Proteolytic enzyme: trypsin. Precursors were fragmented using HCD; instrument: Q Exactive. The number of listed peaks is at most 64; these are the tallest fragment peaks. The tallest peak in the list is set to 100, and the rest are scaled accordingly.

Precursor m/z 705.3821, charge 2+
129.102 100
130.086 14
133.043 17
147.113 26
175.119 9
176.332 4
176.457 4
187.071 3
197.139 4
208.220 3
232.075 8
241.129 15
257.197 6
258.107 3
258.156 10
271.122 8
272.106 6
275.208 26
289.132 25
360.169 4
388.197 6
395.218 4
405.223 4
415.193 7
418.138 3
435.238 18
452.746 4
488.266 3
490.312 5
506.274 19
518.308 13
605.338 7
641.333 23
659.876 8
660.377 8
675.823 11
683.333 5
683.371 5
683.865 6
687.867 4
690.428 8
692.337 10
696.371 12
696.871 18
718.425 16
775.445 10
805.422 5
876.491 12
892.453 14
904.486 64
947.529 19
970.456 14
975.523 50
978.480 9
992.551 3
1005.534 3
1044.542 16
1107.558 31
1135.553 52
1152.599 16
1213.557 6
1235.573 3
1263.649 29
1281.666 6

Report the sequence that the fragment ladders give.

The 2+ precursor ion, m/z 705.3821, has neutral mass 1408.750 Da.

Reading from the C-terminal end, the y series starts at water plus a proton (19.018):
y1 147.113: +128.095 = K
y2 275.208: +128.095 = K
y3 435.238: +160.030 = C(+57.02)
y4 506.274: +71.036 = A
y 692.337: +186.063 = tentatively W, or A + D, or E + G, order unknown
y 805.422: +113.085 = L/I
y 892.453: +87.031 = S
y 1005.534: +113.081 = L/I
y 1152.599: +147.065 = F
From the end of the y ladder to the whole peptide (MH+): 257.16 = tentatively R + T, order unknown

b series | from N-terminus | start H+ (1.007):
b2 258.156: +257.149 = tentatively E + K, or R + T, order unknown
b3 405.223: +147.067 = F
b4 518.308: +113.085 = L/I
b5 605.338: +87.030 = S
b6 718.425: +113.087 = L/I
b7 775.445: +57.020 = G
b8 904.486: +129.041 = E
b9 975.523: +71.037 = A
b10 1135.553: +160.030 = C(+57.02)
b11 1263.649: +128.096 = K
MH+ - H2O - last b ion: 128.10 = K

These steps get as far as [257.149]FLSLGEAC[+57.0215]KK, leaving the gaps open. L = Leu or Ile.

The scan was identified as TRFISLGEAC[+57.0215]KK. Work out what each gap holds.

TR weighs 257.149, for the gap of 257.149.
Peptide mass: 1408.750 Da (calculated).

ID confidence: almost certain, 99%
Ion assignments: 129.102 y1-H2O, 130.086 y1-NH3, 133.043 Imm-C(cam), 147.113 y1, 187.071 internal GE, 232.075 internal AC[+57.0215], 241.129 b2-NH3, 257.197 y2-H2O, 258.107 internal GEA, 258.156 b2, 275.208 y2, 289.132 internal C[+57.0215]K, 360.169 internal AC[+57.0215]K, 388.197 b3-NH3, 405.223 b3, 418.138 internal GEAC[+57.0215], 435.238 y3, 452.746 b8^2+, 488.266 b9^2+, 490.312 a4, 506.274 y4, 518.308 b4, 605.338 b5, 690.428 a6, 692.337 y6, 696.371 precursor-H2O^2+, 696.871 precursor-NH3^2+, 718.425 b6, 775.445 b7, 805.422 y7, 876.491 a8, 892.453 y8, 904.486 b8, 947.529 a9, 975.523 b9, 1005.534 y9, 1107.558 a10, 1135.553 b10, 1152.599 y10, 1263.649 b11